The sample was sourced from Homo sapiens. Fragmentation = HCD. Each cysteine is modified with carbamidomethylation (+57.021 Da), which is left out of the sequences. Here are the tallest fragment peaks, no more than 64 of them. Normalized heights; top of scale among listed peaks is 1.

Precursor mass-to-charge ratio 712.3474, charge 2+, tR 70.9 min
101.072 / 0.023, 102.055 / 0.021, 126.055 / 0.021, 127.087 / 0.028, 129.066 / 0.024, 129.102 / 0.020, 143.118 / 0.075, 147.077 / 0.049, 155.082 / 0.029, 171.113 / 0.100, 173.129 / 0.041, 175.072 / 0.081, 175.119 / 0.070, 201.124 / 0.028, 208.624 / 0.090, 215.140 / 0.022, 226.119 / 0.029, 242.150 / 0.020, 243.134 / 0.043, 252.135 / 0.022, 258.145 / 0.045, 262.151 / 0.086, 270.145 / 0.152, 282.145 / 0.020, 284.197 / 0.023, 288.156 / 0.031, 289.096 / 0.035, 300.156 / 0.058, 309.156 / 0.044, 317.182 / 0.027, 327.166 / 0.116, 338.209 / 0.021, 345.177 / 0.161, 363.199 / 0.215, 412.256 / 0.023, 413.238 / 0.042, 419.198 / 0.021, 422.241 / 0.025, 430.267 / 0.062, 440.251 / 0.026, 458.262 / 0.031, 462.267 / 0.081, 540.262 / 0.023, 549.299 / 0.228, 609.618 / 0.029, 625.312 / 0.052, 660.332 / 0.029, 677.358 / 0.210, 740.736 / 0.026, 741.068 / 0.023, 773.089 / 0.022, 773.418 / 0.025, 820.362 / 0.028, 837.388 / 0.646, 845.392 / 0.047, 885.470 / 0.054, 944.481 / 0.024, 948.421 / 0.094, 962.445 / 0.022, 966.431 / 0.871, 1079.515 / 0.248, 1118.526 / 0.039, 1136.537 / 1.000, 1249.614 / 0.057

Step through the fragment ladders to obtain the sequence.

The precursor at m/z 712.3474 with charge 2+ has a neutral mass of 1422.680 Da.

The y ions, taken from the C-terminus, build up from water plus a proton (19.018):
y1 175.119: +156.101 = R
y2 262.151: +87.032 = S
y3 363.199: +101.048 = T
y4 462.267: +99.068 = V
y5 549.299: +87.032 = S
y6 677.358: +128.059 = Q
y7 837.388: +160.030 = C(+57.02)
y8 966.431: +129.043 = E
y9 1079.515: +113.084 = L/I
y10 1136.537: +57.022 = G
y11 1249.614: +113.077 = L/I
Delta (MH+ - last y): 174.07 = maybe S + S

For the b series, read from the N-terminus and start from a proton (1.007):
b2 175.072: +174.065 = maybe S + S
b3 288.156: +113.084 = L/I
b4 345.177: +57.021 = G
b5 458.262: +113.085 = L/I

The steps fix <gap 174.065>LGLECQSVTSR, where a mass stands for residues that they leave open. L is written for L/I.

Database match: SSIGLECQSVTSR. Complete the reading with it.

SS weighs 174.064, for the gap of 174.065.
Its calculated mass is 1422.677 Da, and the precursor gives 1422.680.

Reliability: 99%
Fragment annotation: 101.072 -> Q immonium, 102.055 -> E immonium, 143.118 -> int(IG-CO), 147.077 -> a2, 171.113 -> int(IG), 173.129 -> int(SI-CO), 175.072 -> b2, 175.119 -> y1, 201.124 -> int(SI), 215.140 -> int(LE-CO), 243.134 -> int(LE), 258.145 -> int(SIG), 262.151 -> y2, 270.145 -> b3-H2O, 282.145 -> int(GLE-H2O), 284.197 -> int(IGL), 288.156 -> b3, 289.096 -> int(CQ), 300.156 -> int(GLE), 317.182 -> a4, 327.166 -> b4-H2O, 345.177 -> b4, 363.199 -> y3, 413.238 -> int(IGLE), 419.198 -> y7^2, 430.267 -> a5, 440.251 -> b5-H2O, 458.262 -> b5, 462.267 -> y4, 540.262 -> y9^2, 549.299 -> y5, 625.312 -> y11^2, 660.332 -> y6-NH3, 677.358 -> y6, 820.362 -> y7-NH3, 837.388 -> y7, 948.421 -> y8-H2O, 966.431 -> y8, 1079.515 -> y9, 1118.526 -> y10-H2O, 1136.537 -> y10, 1249.614 -> y11